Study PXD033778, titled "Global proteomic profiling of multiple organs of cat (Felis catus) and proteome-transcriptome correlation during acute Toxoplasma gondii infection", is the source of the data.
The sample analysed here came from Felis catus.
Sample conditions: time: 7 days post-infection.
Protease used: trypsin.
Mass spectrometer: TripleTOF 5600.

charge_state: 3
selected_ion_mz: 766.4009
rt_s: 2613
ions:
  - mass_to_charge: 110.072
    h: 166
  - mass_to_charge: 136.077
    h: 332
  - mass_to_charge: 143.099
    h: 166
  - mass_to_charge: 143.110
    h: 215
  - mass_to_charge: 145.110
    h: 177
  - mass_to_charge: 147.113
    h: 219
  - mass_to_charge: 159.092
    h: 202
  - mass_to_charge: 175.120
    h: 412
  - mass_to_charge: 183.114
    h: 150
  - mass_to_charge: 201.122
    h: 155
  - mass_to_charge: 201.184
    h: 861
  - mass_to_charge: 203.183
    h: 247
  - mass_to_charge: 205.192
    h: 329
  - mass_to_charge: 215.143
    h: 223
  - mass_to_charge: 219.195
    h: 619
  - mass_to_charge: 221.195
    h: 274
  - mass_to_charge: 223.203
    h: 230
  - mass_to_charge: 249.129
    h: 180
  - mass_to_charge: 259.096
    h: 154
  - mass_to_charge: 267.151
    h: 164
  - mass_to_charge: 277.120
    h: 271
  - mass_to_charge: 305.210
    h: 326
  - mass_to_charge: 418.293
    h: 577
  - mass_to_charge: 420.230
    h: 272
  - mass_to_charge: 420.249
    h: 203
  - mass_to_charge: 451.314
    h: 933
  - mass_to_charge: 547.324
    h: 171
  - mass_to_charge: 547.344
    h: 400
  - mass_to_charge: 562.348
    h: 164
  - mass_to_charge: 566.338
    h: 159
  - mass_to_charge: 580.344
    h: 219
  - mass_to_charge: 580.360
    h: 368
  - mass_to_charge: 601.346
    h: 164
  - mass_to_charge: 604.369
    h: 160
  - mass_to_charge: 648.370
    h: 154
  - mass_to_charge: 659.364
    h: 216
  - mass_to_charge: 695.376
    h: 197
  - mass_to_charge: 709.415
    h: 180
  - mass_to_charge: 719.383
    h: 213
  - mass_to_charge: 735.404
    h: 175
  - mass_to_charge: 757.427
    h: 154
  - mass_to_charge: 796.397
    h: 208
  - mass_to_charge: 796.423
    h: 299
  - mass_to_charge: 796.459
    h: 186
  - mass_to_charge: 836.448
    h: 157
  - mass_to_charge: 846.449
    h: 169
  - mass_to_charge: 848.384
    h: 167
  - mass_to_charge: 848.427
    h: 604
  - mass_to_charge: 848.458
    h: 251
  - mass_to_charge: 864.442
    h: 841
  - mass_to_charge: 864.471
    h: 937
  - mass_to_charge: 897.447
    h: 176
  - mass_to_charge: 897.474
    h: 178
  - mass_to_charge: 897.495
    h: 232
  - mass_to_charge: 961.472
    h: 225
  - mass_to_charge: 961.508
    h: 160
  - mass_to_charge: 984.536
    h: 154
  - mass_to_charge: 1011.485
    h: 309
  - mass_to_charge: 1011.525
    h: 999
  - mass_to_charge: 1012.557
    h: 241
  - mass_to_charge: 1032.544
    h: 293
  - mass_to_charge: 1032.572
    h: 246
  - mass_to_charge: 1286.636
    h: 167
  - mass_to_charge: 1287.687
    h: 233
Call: (itraq8)-LETSEFFELTSEEK(itraq8) (confidence 99%)
Modified residues: an iTRAQ 8-plex tag on the N-terminus and an iTRAQ 8-plex tag on K14 | Precursor error: -5.5 ppm | Intensity explained: 32% | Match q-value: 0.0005 | Neutral mass: 2296.181 Da | Residues the ladder does not order: F7-L9
Labelled peaks:
  451.314 y1
  580.360 y2
  709.415 y3
  796.423 y4
  897.474 y5
  418.293 b1
  547.344 b2
  648.370 b3
  735.404 b4
  864.471 b5
  1011.525 b6
  562.348 y2-H2O
  846.449 b5-H2O
  305.210 tag ion